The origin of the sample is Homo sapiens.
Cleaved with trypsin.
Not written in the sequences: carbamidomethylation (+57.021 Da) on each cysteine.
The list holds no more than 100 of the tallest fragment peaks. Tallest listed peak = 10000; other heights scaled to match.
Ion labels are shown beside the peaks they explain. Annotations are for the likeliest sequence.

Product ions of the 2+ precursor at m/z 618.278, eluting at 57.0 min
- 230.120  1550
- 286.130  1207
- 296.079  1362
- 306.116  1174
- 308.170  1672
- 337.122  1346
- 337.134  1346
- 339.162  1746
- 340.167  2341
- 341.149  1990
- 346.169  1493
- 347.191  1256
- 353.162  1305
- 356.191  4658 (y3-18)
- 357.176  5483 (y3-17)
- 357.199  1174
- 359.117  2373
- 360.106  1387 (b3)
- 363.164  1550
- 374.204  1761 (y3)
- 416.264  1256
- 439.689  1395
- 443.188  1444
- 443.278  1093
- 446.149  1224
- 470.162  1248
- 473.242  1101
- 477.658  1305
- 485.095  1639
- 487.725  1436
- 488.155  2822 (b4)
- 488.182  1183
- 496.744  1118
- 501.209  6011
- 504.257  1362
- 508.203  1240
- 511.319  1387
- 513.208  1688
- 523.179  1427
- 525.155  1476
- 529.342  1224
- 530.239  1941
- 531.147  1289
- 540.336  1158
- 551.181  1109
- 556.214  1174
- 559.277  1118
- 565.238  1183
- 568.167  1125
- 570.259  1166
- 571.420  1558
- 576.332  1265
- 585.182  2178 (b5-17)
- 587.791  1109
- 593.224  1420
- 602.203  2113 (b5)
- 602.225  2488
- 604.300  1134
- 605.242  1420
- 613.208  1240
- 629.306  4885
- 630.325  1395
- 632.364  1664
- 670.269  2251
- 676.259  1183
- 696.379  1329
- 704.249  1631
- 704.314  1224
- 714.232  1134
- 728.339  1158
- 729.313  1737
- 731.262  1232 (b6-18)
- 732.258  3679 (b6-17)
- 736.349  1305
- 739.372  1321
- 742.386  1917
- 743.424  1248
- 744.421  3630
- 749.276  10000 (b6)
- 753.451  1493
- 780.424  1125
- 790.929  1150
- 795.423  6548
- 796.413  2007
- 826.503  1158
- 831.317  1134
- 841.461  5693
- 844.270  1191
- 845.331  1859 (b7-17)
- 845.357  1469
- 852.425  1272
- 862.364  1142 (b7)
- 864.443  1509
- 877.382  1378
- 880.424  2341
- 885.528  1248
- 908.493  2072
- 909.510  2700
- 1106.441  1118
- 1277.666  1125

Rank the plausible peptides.
DDEQNFIQNL
Match confidence: 0.98

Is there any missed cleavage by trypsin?
No site was missed.

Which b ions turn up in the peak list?
b3, b4, b5, b6 and b7.

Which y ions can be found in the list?
y3.

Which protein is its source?
Exportin-1 (XPO1, O14980), residues 313 to 322.